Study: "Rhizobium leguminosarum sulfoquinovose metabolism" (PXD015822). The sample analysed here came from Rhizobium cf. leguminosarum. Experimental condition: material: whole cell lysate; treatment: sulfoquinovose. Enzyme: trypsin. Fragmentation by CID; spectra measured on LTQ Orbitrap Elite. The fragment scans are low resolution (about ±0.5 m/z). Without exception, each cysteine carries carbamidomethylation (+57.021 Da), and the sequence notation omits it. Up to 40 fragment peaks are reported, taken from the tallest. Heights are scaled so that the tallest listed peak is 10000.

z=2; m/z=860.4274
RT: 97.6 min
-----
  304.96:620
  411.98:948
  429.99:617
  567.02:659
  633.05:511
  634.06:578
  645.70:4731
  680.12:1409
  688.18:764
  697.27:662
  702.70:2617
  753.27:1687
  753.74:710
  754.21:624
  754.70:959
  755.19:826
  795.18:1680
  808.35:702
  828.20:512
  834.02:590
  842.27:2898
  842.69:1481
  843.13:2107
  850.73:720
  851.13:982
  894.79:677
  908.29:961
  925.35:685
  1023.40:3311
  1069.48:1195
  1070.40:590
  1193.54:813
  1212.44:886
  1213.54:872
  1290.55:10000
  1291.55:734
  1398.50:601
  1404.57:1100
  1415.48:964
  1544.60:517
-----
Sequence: DVTNPGLDIDDFIGTK 99%
Mods: none | Precursor mass error: +2.3 ppm | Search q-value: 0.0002
Assignments: 304.96 y3, 411.98 b4-H2O, 429.99 b4, 567.02 b6-NH3, 645.70 y12(2+), 680.12 y6 or b7-NH3, 697.27 b7, 702.70 y13(2+), 753.27 y14(2+), 795.18 y7 or b8-NH3, 851.13 precursor-H2O(2+), 908.29 y8, 925.35 b9, 1023.40 y9, 1193.54 y11, 1290.55 y12, 1291.55 y12 isotope, 1398.50 b13-NH3, 1404.57 y13, 1415.48 b13